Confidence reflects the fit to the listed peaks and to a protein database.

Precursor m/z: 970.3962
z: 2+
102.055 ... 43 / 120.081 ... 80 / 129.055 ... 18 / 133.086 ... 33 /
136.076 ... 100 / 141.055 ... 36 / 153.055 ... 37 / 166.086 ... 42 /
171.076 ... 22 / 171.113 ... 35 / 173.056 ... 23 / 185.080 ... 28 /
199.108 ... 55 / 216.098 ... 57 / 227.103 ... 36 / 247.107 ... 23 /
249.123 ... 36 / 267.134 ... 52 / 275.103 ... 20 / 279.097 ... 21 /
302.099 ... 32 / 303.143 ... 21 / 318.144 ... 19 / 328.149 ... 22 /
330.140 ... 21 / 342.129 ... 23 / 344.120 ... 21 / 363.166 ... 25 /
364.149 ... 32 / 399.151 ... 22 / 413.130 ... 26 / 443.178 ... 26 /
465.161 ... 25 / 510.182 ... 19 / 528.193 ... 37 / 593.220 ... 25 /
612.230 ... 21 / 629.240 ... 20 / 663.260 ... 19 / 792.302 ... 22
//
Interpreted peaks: [(166.086, "y1"), (267.134, "y2"), (199.108, "b2"), (328.149, "b3"), (443.178, "b4"), (629.240, "b6"), (792.302, "b7"), (249.123, "y2-H2O"), (363.166, "y3-H2O"), (364.149, "y3-NH3"), (593.220, "y6-NH3"), (171.113, "a2"), (173.056, "int(DG)"), (216.098, "int(NT)"), (227.103, "int(PE)"), (279.097, "int(YD)"), (302.099, "int(EDG)"), (330.140, "int(GGNT)"), (342.129, "int(PED)"), (344.120, "int(DGGN)"), (399.151, "int(PEDG)"), (465.161, "int(DGEY)"), (528.193, "int(PEDGE)"), (102.055, "E immonium"), (120.081, "F immonium"), (136.076, "Y immonium")]
Plausible peptides:
  TPEDGEYFVEYDGGNTF [0.90]
Mods: none | Precursor error: -0.9 ppm | Matched intensity: 73% | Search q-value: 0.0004 | Observed mass: 1938.778 Da | Peptide ends: one end was not made by the enzyme | Order taken from the database: T1-P2, G5-E6, F8-N15

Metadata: The analysed material came from Rattus norvegicus. Recorded for this sample: method: nanoLC-MS/MS, data-dependent acquisition, label-free. The digest was prepared with trypsin.